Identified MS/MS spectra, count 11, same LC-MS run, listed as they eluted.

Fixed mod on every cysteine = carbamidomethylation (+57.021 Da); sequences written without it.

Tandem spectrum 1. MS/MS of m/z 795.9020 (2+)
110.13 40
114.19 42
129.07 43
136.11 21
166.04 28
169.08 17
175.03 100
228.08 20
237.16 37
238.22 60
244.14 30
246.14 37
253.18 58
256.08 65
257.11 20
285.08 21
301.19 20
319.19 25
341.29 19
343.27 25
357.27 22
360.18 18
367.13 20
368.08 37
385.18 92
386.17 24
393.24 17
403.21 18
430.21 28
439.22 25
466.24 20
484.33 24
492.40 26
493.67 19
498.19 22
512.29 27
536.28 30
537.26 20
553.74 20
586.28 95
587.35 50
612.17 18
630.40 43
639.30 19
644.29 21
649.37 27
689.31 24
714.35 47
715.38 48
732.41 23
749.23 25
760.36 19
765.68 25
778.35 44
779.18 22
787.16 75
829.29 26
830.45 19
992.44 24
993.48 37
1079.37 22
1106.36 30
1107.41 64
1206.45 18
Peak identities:
y1 175.03
y4 498.19
y6 612.17
y7 749.23
y10 1079.37
b4 512.29
y7-NH3 732.41
b2-NH3 253.18
a4 484.33
p-H2O++ 787.16
Imm-H 110.13
Rank 1: IRIEAQMHGGGHER
Confidence: 0.90
Theoretical neutral mass: 1589.7845 Da; Bond coverage: 5 of 13

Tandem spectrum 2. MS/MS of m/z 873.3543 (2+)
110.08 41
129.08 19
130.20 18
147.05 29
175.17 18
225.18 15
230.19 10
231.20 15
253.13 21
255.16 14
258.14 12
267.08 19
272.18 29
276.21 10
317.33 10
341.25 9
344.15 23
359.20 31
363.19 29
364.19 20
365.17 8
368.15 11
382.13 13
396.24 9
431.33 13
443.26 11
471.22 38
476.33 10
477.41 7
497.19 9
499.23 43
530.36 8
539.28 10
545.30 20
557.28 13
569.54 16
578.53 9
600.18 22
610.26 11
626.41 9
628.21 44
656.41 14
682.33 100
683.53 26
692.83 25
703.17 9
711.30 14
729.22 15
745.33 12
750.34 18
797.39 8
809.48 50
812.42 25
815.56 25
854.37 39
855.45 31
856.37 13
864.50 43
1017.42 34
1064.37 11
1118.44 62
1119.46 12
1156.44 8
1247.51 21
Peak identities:
y1 175.17
y2 272.18
y3 359.20
y4 545.30
y5 682.33
y6 797.39
y7 854.37
y8 1017.42
y9 1118.44
y10 1247.51
y11++ 692.83
y12++ 750.34
b4 499.23
b5 628.21
b6 729.22
b9 1064.37
y2-NH3 255.16
y3-H2O 341.25
b3-H2O 344.15
b5-H2O 610.26
b6-H2O 711.30
a4 471.22
a5 600.18
p-H2O++ 864.50
Imm-H 110.08
y5 isotope 683.53
y9 isotope 1119.46
Rank 1: MDDHETYGDHWSPR
Confidence: 0.99
Theoretical neutral mass: 1744.6900 Da; Bond coverage: 12 of 13

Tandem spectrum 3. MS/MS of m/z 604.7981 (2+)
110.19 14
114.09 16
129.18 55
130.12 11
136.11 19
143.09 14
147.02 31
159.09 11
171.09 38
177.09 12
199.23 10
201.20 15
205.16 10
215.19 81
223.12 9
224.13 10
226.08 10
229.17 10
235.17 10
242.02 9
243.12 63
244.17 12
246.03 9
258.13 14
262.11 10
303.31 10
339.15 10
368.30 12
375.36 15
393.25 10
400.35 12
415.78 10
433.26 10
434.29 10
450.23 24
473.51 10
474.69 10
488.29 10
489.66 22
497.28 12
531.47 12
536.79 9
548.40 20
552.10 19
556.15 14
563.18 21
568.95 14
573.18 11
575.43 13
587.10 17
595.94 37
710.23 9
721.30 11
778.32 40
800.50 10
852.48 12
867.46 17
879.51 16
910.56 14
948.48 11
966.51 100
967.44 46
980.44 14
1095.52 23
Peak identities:
y1 147.02
y2 262.11
y3 393.25
y4 450.23
y5 563.18
y7 721.30
y8 778.32
y9 879.51
y10 966.51
y11 1095.52
y11++ 548.40
b2 243.12
b5 488.29
b6 575.43
y1-H2O 129.18
y4-NH3 433.26
y10-H2O 948.48
a2 215.19
p-H2O++ 595.94
y10 isotope 967.44
Rank 1: IESTGSALGMDK
Confidence: 0.99
Theoretical neutral mass: 1207.5755 Da; Bond coverage: 11 of 11

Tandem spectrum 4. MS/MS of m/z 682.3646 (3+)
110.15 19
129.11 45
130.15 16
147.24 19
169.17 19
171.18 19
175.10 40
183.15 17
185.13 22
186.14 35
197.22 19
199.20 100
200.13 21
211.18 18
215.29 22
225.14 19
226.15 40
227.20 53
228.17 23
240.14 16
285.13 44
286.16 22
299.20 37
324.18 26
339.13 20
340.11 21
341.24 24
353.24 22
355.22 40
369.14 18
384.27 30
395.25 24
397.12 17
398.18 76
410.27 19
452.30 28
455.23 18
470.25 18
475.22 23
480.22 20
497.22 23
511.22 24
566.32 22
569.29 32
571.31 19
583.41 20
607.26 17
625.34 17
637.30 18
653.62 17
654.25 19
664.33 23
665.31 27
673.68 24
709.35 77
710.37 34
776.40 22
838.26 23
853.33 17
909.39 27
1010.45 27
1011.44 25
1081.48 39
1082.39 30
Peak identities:
y1 175.10
y4 475.22
y6 709.35
y7 838.26
y8 909.39
y8++ 455.23
y9 1010.45
y10 1081.48
y12++ 654.25
y17+++ 607.26
b2 227.20
b3 341.24
b5 566.32
b3-NH3 324.18
a2 199.20
a4 410.27
b11++ or y16+++ 569.29
Imm-H 110.15
y6 isotope 710.37
y10 isotope 1082.39
Rank 1: IINPQGDIIATAEPHQATR
Confidence: 0.99
Theoretical neutral mass: 2044.0702 Da; Bond coverage: 11 of 18

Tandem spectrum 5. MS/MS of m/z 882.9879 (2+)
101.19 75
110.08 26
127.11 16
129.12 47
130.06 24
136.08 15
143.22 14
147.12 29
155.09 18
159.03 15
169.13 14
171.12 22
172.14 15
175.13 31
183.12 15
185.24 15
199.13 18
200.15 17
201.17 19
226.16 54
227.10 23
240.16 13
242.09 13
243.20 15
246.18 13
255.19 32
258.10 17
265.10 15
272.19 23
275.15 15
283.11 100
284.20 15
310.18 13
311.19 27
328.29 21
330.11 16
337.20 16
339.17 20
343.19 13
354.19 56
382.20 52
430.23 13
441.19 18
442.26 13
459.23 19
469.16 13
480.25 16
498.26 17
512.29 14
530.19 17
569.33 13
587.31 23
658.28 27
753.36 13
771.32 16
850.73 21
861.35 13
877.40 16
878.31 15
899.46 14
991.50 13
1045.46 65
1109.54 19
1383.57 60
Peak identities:
y1 147.12
y2 275.15
y5 587.31
y9 1045.46
y13 1383.57
b2 155.09
b3 283.11
b4 382.20
y1-H2O 129.12
y2-NH3 258.10
y4-H2O 498.26
y5-H2O 569.33
b3-H2O 265.10
a2 127.11
a3 255.19
a4 354.19
Rank 1: GPQVPAGLPMTEAQLKK
Confidence: 0.90
Theoretical neutral mass: 1763.9604 Da; Bond coverage: 7 of 16

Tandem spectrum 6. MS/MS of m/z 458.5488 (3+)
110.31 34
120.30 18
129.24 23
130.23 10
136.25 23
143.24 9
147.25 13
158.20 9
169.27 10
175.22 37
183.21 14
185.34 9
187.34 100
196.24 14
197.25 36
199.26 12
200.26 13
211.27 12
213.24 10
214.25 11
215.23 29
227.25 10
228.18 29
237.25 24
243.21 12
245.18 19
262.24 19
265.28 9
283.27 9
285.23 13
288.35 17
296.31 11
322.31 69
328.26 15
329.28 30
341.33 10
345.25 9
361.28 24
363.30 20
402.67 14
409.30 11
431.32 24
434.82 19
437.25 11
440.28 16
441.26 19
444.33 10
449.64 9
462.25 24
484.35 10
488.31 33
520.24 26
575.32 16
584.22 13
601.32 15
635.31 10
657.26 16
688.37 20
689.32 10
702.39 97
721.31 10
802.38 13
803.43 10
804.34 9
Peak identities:
y1 175.22
y2 322.31
y3 437.25
y4 584.22
y5 721.31
y5++ 361.28
y6++ 434.82
b4-H2O 488.31
a2 214.25
Imm-H 110.31
Imm-Y 136.25
Rank 1: QLTYFHM(+15.99)DFR
Confidence: 0.99
Theoretical neutral mass: 1372.6234 Da; Bond coverage: 6 of 9

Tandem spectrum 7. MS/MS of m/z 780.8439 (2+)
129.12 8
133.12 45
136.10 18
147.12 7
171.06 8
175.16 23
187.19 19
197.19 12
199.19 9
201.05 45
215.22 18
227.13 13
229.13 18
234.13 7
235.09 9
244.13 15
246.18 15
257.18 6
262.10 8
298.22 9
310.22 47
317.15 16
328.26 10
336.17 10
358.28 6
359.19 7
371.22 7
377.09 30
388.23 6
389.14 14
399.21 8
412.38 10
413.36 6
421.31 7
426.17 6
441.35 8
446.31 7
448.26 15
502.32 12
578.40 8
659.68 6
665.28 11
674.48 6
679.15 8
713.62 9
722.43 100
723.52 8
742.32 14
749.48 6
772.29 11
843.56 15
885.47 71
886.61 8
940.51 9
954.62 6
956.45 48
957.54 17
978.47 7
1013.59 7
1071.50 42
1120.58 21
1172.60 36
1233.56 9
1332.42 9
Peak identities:
y1 175.16
y2 246.18
y3 317.15
y4 388.23
y5 502.32
y6 665.28
y7 722.43
y8 885.47
y9 956.45
y10 1071.50
y11 1172.60
b2 229.13
b3 389.14
a2 201.05
Imm-Y 136.10
y8 isotope 886.61
y9 isotope 957.54
Rank 1: DLCTDAYGYNAAAR
Confidence: 0.99
Theoretical neutral mass: 1559.6675 Da; Bond coverage: 12 of 13

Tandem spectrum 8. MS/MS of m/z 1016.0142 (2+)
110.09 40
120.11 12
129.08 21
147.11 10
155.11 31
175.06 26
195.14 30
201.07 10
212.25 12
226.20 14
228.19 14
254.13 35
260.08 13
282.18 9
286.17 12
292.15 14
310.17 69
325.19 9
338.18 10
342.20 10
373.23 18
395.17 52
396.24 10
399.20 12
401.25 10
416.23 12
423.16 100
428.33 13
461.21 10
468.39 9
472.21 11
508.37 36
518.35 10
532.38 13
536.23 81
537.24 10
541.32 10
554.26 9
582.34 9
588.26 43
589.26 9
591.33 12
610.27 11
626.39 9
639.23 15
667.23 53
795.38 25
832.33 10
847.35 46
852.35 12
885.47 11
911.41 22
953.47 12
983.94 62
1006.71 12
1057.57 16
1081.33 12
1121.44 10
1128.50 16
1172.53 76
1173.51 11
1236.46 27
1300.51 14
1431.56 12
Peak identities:
y1 175.06
y9 911.41
y12 1236.46
b2 195.14
b3 310.17
b4 423.16
b5 536.23
b6 667.23
b7 795.38
b3-H2O 292.15
a3 282.18
a4 395.17
a6 639.23
Imm-F 120.11
b5 isotope 537.24
Rank 1: HGDIIMKPLDGM(+15.99)GGASIFR
Confidence: 0.99
Theoretical neutral mass: 2030.0078 Da; Bond coverage: 8 of 18

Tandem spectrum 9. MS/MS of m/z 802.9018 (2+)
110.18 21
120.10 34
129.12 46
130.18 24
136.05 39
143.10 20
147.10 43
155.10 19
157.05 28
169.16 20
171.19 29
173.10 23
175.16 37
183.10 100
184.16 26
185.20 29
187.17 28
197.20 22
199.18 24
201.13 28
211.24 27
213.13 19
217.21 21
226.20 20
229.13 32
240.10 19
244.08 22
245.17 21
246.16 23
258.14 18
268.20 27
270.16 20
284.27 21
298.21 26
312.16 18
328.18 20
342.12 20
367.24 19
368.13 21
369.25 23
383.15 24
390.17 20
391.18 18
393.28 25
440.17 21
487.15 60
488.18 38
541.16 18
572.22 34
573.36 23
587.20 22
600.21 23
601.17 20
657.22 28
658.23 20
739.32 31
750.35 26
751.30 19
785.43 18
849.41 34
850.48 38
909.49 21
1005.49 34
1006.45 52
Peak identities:
y1 147.10
y2 246.16
y3 393.28
y6 750.35
y7 849.41
y9 1005.49
b3 390.17
b4 487.15
b5 600.21
b6 657.22
y1-H2O 129.12
y2-NH3 229.13
b2-NH3 258.14
b7-NH3 739.32
a5 572.22
Imm-F 120.10
Imm-Y 136.05
Rank 1: (-17.03)-QYDPIGVVNNEFVK
Confidence: 0.99
Theoretical neutral mass: 1603.7882 Da; Bond coverage: 9 of 13

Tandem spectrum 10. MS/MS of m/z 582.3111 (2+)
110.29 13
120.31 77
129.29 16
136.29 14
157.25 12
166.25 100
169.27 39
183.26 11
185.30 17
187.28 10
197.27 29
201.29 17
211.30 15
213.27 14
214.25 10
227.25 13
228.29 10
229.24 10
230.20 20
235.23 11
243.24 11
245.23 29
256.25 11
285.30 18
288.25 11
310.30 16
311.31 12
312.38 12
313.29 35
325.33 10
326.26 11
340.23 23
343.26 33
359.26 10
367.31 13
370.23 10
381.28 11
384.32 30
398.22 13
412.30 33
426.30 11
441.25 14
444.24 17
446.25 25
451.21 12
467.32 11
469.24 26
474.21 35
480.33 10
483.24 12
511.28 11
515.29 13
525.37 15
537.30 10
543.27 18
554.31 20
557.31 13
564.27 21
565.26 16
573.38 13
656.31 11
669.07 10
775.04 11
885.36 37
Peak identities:
y1 166.25
b2 157.25
b3 256.25
b4 313.29
b5 412.30
b6 543.27
b7 656.31
b9 885.36
b6-H2O 525.37
a4 285.30
p-H2O++ 573.38
Imm-F 120.31
Rank 1: VGVGVMLNDIF
Confidence: 0.99
Theoretical neutral mass: 1162.6056 Da; Bond coverage: 8 of 10

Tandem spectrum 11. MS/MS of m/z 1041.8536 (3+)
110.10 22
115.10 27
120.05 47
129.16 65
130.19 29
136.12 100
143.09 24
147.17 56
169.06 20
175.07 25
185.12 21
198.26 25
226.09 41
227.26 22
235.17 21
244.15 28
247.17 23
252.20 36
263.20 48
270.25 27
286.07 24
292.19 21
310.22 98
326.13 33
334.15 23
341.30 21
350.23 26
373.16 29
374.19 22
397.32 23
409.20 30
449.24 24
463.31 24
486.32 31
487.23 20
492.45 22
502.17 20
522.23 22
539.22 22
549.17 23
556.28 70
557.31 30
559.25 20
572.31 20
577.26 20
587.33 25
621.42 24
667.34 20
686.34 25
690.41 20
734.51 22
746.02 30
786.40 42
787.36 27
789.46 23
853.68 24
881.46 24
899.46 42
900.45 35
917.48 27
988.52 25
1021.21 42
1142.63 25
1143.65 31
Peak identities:
y1 147.17
y2 310.22
y3 409.20
y4 556.28
y6 786.40
y7 899.46
y9 1142.63
b2 143.09
b6 549.17
b17++ 853.68
y1-H2O 129.16
y2-H2O 292.19
y5-H2O 667.34
y7-H2O 881.46
a2 115.10
Imm-F 120.05
Imm-Y 136.12
y4 isotope 557.31
y6 isotope 787.36
Rank 1: AAM(+15.99)DSGVATRPIADFDAYIDKLTEFVYK
Confidence: 0.90
Theoretical neutral mass: 3122.5271 Da; Bond coverage: 10 of 27

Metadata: Taxon: Salmonella phage SPN3US. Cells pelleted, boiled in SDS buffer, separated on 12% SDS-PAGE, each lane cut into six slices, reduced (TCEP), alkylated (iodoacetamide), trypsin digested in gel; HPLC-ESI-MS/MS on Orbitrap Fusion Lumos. Sample conditions: material: cells; medium: M9CA medium with glucose. Peptides were produced with trypsin as the protease. Measurements were performed with Orbitrap Fusion Lumos as the instrument. Low-resolution MS/MS; allow 0.5 m/z on fragment masses.